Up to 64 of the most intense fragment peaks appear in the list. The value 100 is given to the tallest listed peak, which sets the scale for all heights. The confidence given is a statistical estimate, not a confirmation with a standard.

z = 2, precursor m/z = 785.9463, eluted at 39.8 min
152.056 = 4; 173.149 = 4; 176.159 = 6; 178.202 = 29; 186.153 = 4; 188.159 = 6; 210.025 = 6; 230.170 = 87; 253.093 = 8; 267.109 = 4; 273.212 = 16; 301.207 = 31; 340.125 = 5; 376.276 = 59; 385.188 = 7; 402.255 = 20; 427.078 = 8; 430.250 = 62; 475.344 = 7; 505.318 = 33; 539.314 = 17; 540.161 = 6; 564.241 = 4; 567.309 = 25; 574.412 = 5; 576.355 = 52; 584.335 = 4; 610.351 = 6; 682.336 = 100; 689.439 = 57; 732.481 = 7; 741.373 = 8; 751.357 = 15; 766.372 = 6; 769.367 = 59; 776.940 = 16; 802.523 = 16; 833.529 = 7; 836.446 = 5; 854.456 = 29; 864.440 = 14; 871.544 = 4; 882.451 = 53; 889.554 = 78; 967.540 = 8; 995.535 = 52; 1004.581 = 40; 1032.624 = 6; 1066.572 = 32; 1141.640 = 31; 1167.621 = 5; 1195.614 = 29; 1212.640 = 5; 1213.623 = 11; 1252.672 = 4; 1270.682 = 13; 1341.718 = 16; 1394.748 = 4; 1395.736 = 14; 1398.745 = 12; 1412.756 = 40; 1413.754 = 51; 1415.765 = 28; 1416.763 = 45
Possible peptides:
- (+229.16)-AEHDSILAEK(+229.16): 99%
Mods: a TMT 6/10/11-plex tag on the N-terminus and a TMT 6/10/11-plex tag on K10; Monoisotopic mass: 1569.8768 Da; Precursor mass error: +0.8 ppm; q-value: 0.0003; Source protein: Threonine--tRNA ligase 1, cytoplasmic (Tars1, Q9D0R2); Observed mass: 1569.878 Da
Assigned peaks:
152.056 = 4 "unassigned"; 173.149 = 4 "unassigned"; 176.159 = 6 "unassigned"; 178.202 = 29 "unassigned"; 186.153 = 4 "unassigned"; 188.159 = 6 "unassigned"; 210.025 = 6 "unassigned"; 230.170 = 87 "whole tag"; 253.093 = 8 "internal HD"; 267.109 = 4 "internal EH"; 273.212 = 16 "a1"; 301.207 = 31 "b1"; 340.125 = 5 "internal HDS"; 376.276 = 59 "y1"; 385.188 = 7 "b5++"; 402.255 = 20 "a2"; 427.078 = 8 "unassigned"; 430.250 = 62 "b2"; 475.344 = 7 "unassigned"; 505.318 = 33 "y2"; 539.314 = 17 "a3"; 540.161 = 6 "unassigned"; 564.241 = 4 "unassigned"; 567.309 = 25 "b3"; 574.412 = 5 "unassigned"; 576.355 = 52 "y3"; 584.335 = 4 "unassigned"; 610.351 = 6 "unassigned"; 682.336 = 100 "b4"; 689.439 = 57 "y4"; 732.481 = 7 "unassigned"; 741.373 = 8 "a5"; 751.357 = 15 "b5-H2O"; 766.372 = 6 "unassigned"; 769.367 = 59 "b5"; 776.940 = 16 "prec-H2O++"; 802.523 = 16 "y5"; 833.529 = 7 "unassigned"; 836.446 = 5 "unassigned"; 854.456 = 29 "a6"; 864.440 = 14 "b6-H2O"; 871.544 = 4 "y6-H2O"; 882.451 = 53 "b6"; 889.554 = 78 "y6"; 967.540 = 8 "a7"; 995.535 = 52 "b7"; 1004.581 = 40 "y7"; 1032.624 = 6 "unassigned"; 1066.572 = 32 "b8"; 1141.640 = 31 "y8"; 1167.621 = 5 "a9"; 1195.614 = 29 "b9"; 1212.640 = 5 "unassigned"; 1213.623 = 11 "unassigned"; 1252.672 = 4 "y9-H2O"; 1270.682 = 13 "y9"; 1341.718 = 16 "unassigned"; 1394.748 = 4 "unassigned"; 1395.736 = 14 "unassigned"; 1398.745 = 12 "unassigned"; 1412.756 = 40 "unassigned"; 1413.754 = 51 "unassigned"; 1415.765 = 28 "unassigned"; 1416.763 = 45 "unassigned"

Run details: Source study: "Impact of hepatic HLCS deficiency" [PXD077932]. The sample material stems from Mus musculus. Conditions of this sample: run type: fraction series; material: liver; genotype: Hlcs floxed; time: 24 h fasted; tmt mix: eGFP-injected control and iCre-injected Hlcs liver knockout; fraction: 18. Peptides were generated by digestion with trypsin. Setup: Orbitrap Fusion Lumos, HCD.